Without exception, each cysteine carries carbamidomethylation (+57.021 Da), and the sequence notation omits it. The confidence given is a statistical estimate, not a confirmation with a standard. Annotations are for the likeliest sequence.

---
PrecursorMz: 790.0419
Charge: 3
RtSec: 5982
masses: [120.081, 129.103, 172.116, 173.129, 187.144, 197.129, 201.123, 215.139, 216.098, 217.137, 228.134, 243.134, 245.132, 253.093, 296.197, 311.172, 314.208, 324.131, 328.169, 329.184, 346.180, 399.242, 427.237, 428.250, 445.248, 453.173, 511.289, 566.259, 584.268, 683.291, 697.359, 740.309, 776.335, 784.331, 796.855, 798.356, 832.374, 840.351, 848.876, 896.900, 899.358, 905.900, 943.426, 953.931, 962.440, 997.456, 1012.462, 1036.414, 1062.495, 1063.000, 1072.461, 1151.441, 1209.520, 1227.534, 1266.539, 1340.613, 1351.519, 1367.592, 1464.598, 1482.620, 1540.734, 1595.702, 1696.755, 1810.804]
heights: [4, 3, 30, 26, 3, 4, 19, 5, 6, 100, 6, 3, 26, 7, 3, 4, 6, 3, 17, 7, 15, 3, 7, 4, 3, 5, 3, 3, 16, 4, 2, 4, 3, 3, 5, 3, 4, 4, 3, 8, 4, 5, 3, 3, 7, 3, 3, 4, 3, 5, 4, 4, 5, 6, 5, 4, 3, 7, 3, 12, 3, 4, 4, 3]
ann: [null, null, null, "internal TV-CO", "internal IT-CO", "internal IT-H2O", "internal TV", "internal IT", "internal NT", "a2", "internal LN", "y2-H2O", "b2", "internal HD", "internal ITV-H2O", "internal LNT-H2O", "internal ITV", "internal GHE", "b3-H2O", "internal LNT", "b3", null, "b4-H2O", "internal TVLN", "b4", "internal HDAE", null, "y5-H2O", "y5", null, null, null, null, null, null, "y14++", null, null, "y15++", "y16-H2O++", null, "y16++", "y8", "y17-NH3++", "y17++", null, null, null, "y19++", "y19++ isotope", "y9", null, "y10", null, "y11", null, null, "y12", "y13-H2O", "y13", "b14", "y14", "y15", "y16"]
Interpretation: MITVLNTIDTGHEDMIHDAEL
Certainty: 99%
Mods: none
Formula: C100H162N26O36S2
Monoisotopic mass: 2367.1086 Da
Precursor mass error: -2.0 ppm
Explained intensity: 79%
Cleavages seen: 14 of 20
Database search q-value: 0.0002
Protein: Protein SEC13 homolog (LOC113505023, A0A7E5WRE9)
Position in protein: 1-21
Taxon: Trichoplusia ni
Measured neutral mass: 2367.104 Da

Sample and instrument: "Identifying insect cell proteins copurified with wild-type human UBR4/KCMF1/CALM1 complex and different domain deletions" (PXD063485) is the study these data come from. organism=Trichoplusia ni. The protease used was Asp-N. Instrument and fragmentation method: Orbitrap Exploris 480, HCD.